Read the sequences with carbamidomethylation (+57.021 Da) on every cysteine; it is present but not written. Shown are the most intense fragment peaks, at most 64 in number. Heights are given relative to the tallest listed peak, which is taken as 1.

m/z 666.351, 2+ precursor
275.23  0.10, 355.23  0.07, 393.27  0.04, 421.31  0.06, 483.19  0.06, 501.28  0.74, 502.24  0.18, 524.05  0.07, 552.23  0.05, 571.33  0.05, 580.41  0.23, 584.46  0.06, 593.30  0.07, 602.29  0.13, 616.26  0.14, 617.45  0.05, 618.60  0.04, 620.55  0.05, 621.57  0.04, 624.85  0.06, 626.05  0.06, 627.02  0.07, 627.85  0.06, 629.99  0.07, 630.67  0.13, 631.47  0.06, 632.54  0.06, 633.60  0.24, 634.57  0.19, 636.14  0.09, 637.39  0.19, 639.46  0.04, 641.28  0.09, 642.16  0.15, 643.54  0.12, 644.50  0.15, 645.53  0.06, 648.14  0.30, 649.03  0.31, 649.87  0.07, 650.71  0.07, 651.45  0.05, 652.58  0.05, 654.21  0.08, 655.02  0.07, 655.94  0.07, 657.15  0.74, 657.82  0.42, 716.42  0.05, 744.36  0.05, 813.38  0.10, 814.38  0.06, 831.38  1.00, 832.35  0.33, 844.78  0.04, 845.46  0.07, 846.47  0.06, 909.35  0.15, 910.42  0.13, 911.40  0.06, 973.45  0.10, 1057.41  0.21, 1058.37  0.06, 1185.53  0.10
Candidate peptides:
1) ATWGATKDPEKK (prob. 99%)
Elemental formula: C59H94N16O19; Calculated monoisotopic mass: 1330.6881 Da; Explained intensity: 50%; Residues the ladder does not order: G4-A5, P9-E10
Ion assignments: 275.23 y2 | 483.19 y4-H2O | 501.28 y4 | 502.24 y4 13C | 580.41 y10++ | 616.26 y5 | 617.45 y5 13C | 630.67 y11++ | 657.15 precursor-H2O++ | 716.42 b7 | 744.36 y6 | 813.38 b8-H2O | 831.38 b8 | 832.35 b8 13C | 845.46 y7 | 973.45 y9 | 1057.41 b10 | 1058.37 b10 13C | 1185.53 b11

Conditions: Species sampled: Magallana gigas. Sample details: material: gill mitochondria; extract: phosphoprotein-enriched mitochondrial proteins. Protein digestion was performed with trypsin. Fragment tolerance: 0.5 m/z.